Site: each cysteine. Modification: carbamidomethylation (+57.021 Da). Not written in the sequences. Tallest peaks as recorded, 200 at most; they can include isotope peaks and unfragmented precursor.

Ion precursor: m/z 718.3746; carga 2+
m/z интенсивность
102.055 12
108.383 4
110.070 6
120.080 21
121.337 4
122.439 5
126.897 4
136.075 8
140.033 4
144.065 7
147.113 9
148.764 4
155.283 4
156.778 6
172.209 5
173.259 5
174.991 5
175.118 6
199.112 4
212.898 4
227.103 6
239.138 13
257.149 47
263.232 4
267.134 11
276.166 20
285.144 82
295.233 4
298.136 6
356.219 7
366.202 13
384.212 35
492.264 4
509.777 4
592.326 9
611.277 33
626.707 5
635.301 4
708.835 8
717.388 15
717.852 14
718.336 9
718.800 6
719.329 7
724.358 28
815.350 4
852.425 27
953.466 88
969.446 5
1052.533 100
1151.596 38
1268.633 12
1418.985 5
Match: (ac)-ELVVTQLGYDTR
Confidence: 99%
Formula: C63H102N16O22
Theoretical neutral mass: 1434.7355 Da
Mass error: -0.6 ppm
Residues the ladder does not order: E1-L2, G8-D10
Assignments: y9 at 1052.533; y8 at 953.466; b2 at 285.144; a2 at 257.149; y10 at 1151.596; b3 at 384.212; y5 at 611.277; y6 at 724.358; y7 at 852.425; y2 at 276.166; b3-18 at 366.202; imm. E at 102.055; b2-18 at 267.134; imm. Y at 136.075; a3 at 356.219; a1 at 144.065; y1 at 175.118

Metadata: The sample comes from Homo sapiens. The protease here was trypsin. Fragmentation was carried out by HCD.